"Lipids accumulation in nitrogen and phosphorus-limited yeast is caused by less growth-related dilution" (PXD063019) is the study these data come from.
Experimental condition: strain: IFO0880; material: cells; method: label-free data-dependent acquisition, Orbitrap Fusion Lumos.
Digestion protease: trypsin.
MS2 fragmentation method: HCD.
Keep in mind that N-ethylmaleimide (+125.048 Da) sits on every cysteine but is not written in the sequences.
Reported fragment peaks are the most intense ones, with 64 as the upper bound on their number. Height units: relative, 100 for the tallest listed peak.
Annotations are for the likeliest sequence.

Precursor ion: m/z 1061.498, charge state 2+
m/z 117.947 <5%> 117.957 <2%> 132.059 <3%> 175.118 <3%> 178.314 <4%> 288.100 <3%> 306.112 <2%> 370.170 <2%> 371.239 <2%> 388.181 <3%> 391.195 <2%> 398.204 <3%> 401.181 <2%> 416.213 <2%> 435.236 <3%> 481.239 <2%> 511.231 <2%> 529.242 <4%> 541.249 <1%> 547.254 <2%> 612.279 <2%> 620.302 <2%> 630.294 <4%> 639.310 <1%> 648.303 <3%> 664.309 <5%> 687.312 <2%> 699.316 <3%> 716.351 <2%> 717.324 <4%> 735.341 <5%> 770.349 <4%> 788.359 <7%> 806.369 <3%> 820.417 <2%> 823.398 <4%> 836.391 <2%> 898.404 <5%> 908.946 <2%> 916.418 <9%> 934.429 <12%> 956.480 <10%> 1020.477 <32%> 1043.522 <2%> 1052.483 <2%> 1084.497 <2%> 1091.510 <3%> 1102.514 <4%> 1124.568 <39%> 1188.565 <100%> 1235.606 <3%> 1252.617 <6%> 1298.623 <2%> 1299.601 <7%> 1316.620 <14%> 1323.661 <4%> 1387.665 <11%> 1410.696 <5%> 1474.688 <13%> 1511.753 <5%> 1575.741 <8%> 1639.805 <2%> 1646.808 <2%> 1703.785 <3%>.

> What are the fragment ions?
  175.12 y1
  288.10 b3-18
  306.11 b3
  371.24 y3-64
  388.18 internal TSAQ
  401.18 b4-18
  435.24 y3
  529.24 b6-18
  547.25 b6
  620.30 a7
  630.29 b7-18
  648.30 b7
  664.31 y6
  717.32 b8-18
  735.34 b8
  788.36 b9-18
  806.37 b9
  836.39 y8
  908.95 y19^2+
  916.42 b10-18
  934.43 b10
  956.48 y10-64
  1020.48 y10
  1052.48 precursor-18^2+
  1084.50 b12-18
  1091.51 y11
  1102.51 b12
  1124.57 y12-64
  1188.57 y12
  1298.62 y13-18
  1299.60 y13-17
  1316.62 y13
  1323.66 y14-64
  1387.67 b15
  1410.70 y15-64
  1474.69 y15
  1575.74 y16
  1639.81 y18-64
  1646.81 y17
  1703.79 y18

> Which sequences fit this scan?
MSSLGATSAQPAPSTAGGDLM(ox)R (near certain)

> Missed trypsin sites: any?
There are none.

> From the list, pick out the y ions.
y1, y3, y6, y8, y10, y11, y12, y13, y15, y16, y17, y18 and y19.